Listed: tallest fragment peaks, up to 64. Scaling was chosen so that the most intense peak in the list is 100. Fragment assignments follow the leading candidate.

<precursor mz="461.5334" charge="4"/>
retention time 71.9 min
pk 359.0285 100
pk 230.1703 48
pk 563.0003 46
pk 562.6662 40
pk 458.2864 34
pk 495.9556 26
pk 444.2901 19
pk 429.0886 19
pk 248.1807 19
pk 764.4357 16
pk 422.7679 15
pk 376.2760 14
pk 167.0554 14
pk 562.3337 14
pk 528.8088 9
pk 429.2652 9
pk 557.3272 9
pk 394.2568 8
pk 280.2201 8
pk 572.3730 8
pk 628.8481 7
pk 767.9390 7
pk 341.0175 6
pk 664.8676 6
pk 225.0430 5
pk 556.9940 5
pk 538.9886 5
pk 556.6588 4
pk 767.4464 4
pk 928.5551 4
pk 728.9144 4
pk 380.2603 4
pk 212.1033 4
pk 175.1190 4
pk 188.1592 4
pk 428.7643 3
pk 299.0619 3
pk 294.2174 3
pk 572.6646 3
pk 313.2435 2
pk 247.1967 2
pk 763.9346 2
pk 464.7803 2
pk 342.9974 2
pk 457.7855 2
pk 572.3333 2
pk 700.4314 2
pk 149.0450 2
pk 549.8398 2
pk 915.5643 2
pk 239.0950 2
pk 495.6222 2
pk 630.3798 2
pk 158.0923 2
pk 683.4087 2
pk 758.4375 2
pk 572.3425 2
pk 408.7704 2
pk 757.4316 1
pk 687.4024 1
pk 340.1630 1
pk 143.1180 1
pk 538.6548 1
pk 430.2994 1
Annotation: y1 +K[TMT6plex] = 376.28 | y6 = 928.56 | y6(2+) = 464.78 | y8(2+) +GA = 528.81 | y10(2+) +AE = 628.85 | b1(2+) +[TMT6plex]-K[TMT6plex] = 294.22 | b3(2+) +AE = 394.26 | b4(2+) +G = 422.77 | b5 +A = 915.56 | b5(2+) = 458.29 | y3-NH3 = 572.37 | y4-NH3 = 700.43 | whole tag = 230.17
Proposed peptides:
1. [TMT6plex]-K[TMT6plex]AEGAPNQGRK[TMT6plex] | 98%
Mods: a TMT 6/10/11-plex tag on the N-terminus, a TMT 6/10/11-plex tag on K1 and a TMT 6/10/11-plex tag on K11; Elemental formula: C71[13C]12H142N21[15N]3O22; Mass error: +0.0 ppm; Share of listed intensity explained: 26%; Backbone bonds with an ion: 5 of 10; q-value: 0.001; Protein match: Ribosome-binding protein 1 (RRBP1, Q9P2E9); Protein positions: 211-221; Organism: Homo sapiens; Measured neutral mass: 1842.104 Da

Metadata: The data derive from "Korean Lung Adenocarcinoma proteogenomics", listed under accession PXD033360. The sample was sourced from Homo sapiens. Digest: trypsin. Instrument: Q Exactive, HCD.